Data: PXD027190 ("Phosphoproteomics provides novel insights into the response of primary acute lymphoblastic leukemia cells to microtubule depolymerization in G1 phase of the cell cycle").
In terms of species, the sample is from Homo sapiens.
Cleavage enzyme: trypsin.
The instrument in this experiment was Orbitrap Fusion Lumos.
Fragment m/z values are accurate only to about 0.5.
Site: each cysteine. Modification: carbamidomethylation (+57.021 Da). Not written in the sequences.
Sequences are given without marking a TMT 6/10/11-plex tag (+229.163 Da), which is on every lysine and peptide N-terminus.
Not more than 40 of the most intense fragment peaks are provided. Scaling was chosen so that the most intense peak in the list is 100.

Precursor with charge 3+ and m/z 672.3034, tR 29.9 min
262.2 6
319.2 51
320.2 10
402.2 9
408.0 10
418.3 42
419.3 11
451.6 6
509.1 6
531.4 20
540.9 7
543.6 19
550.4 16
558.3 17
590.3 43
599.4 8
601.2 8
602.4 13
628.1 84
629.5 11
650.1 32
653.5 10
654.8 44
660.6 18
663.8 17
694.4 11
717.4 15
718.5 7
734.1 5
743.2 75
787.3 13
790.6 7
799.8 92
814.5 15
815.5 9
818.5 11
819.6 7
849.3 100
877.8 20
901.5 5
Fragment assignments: y2 = 262.2; y3 = 319.2; y4 = 418.3; y5 = 531.4; y6 = 602.4; y7 = 717.4; y8 = 818.5; b2 = 402.2; b5 = 814.5; b6 = 901.5; b8++ = 599.4; b9++ = 650.1; b11++ = 743.2; b13++ = 849.3; b14++ = 877.8; y10-H3PO4++ = 509.1; b8-H3PO4++ = 550.4; b8-H2O++ = 590.3; b12++ or b13-H3PO4++ = 799.8; y4 13C = 419.3; y7 13C = 718.5; b5 13C = 815.5; y8 13C = 819.6
Candidates, best first:
1) GDPEWSS[Phospho]ETDALVGSR (prob. 0.80)
2) GDPEWS[Phospho]SETDALVGSR (prob. 0.15)
Organism: Homo sapiens; Observed mass: 2013.888 Da